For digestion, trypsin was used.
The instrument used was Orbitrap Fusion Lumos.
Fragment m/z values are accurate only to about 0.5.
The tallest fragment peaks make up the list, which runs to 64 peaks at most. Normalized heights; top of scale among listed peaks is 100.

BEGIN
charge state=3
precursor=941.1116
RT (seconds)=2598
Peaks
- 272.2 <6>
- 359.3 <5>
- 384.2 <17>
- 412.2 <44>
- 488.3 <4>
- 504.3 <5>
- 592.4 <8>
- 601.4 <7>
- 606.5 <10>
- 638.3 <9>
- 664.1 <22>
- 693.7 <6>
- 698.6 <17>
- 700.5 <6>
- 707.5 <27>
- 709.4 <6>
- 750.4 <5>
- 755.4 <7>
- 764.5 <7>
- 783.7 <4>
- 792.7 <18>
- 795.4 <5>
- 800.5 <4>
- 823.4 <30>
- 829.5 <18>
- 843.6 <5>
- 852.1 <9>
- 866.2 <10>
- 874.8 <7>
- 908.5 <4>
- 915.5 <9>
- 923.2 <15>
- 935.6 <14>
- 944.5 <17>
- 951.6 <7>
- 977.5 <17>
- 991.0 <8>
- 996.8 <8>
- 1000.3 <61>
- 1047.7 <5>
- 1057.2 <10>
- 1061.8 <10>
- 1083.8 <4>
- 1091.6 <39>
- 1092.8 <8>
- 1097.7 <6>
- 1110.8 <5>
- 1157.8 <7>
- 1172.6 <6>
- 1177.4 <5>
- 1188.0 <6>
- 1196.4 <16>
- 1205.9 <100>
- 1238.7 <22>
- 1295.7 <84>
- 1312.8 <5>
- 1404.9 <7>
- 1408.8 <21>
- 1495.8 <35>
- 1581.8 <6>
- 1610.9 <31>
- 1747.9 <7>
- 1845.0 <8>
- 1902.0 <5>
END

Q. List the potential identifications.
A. [Gln->pyro-Glu]-QYHPEANPGPHDSLGFFDEVLELAR, 0.99

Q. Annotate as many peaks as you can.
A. y22++ (1205.9), y11 (1295.7), y18++ (1000.3), b3 (412.2), y9 (1091.6), y13 (1495.8), y14 (1610.9), b7 (823.4), b13++ (707.5), y10 (1238.7), b12++ (664.1), y12 (1408.8), y7 (829.5), b15++ (792.7), b9 (977.5), y8 (944.5), b13-H2O++ (698.6), a3 (384.2), y16++ (923.2), b19++ (1061.8), b16++ (866.2), b11++ (606.5), y19++ (1057.2), b5 (638.3), y18-H2O++ (991.0), y16 (1845.0), y15 (1747.9), y17++ (951.6), y5 (601.4), y15++ (874.8), b6 (709.4), y6 (700.5), a7 (795.4), y3 (359.3), y17 (1902.0), y20-H2O++ (1083.8), y4 (488.3)

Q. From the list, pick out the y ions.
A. y3, y4, y5, y6, y7, y8, y9, y10, y11, y12, y13, y14, y15, y16, y17, y18, y19 and y22.

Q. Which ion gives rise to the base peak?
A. m/z 1205.9 is identified as y22++, representing the last 22 residues (PEANPGPHDSLGFFDEVLELAR), charge 2+.

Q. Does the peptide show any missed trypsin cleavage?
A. None.